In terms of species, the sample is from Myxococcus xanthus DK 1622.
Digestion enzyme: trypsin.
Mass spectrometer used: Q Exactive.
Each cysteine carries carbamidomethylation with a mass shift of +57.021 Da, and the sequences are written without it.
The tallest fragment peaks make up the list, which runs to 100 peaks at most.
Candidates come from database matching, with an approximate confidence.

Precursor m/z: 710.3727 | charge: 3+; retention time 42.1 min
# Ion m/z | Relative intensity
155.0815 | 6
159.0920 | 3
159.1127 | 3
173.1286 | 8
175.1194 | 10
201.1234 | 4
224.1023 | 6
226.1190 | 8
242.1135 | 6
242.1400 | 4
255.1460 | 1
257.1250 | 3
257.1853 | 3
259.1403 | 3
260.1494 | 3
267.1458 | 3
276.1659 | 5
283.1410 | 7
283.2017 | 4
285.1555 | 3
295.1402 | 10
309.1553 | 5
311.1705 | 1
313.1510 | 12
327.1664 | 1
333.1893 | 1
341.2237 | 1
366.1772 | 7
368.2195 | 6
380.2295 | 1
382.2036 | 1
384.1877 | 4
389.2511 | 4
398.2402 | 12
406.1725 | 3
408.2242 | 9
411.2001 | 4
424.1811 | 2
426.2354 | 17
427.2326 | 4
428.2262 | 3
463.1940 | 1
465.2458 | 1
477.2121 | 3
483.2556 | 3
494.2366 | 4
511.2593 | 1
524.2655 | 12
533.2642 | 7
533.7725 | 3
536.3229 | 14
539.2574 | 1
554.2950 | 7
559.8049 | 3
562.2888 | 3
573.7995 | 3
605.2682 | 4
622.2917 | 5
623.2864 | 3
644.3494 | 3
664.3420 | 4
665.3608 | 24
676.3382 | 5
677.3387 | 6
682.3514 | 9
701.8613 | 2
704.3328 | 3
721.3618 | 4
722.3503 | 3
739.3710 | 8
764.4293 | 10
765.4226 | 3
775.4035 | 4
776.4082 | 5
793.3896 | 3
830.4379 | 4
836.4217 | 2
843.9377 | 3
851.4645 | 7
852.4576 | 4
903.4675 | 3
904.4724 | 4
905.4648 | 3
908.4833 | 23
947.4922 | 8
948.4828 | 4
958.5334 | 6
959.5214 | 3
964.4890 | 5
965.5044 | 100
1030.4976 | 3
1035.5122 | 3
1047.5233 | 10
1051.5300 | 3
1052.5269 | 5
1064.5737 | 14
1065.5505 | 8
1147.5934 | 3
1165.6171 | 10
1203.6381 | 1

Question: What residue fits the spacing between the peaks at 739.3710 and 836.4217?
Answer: The peaks are 97.0507 apart, matching proline (P) with residue mass 97.0528.

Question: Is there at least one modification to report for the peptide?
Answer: No, none.

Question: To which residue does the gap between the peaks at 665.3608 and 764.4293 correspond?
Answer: The spacing of 99.0685 matches valine (V), whose residue mass is 99.0684.

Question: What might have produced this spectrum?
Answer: GPSAIQQGPQTVGGSVEFITR
ID confidence: high, 99%
Competing matches: -

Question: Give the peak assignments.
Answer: 155.0815 b2, 173.1286 int TV-CO, 175.1194 y1, 201.1234 int TV, 224.1023 b3-H2O, 226.1190 int PQ, 242.1135 b3, 257.1250 int QQ, 259.1403 y2-NH3, 260.1494 y4-NH3^2, 276.1659 y2, 283.1410 int QGP, 285.1555 a4, 295.1402 b4-H2O, 309.1553 int PQT-H2O, 313.1510 b4, 327.1664 int PQT, 384.1877 int GPQT, 389.2511 y3, 398.2402 a5, 408.2242 b5-H2O, 411.2001 int QQGP, 426.2354 b5, 427.2326 int IQQG, 483.2556 y9^2, 536.3229 y4, 554.2950 b6, 664.3420 b7-H2O, 665.3608 y5, 682.3514 b7, 721.3618 b8-H2O, 722.3503 b8-NH3, 739.3710 b8, 764.4293 y6, 836.4217 b9, 851.4645 y7, 908.4833 y8, 947.4922 y9-H2O, 948.4828 y9-NH3, 964.4890 b10, 965.5044 y9, 1047.5233 b11-H2O, 1064.5737 y10, 1165.6171 y11

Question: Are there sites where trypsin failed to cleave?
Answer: None.

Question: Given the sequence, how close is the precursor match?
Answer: A theoretical m/z of 710.3710 puts the error at +2.3 ppm.

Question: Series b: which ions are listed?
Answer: b2, b3, b4, b5, b6, b7, b8, b9 and b10.

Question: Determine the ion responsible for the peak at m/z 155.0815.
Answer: m/z 155.0815 = b2; the first 2 residues (GP), charge 1+.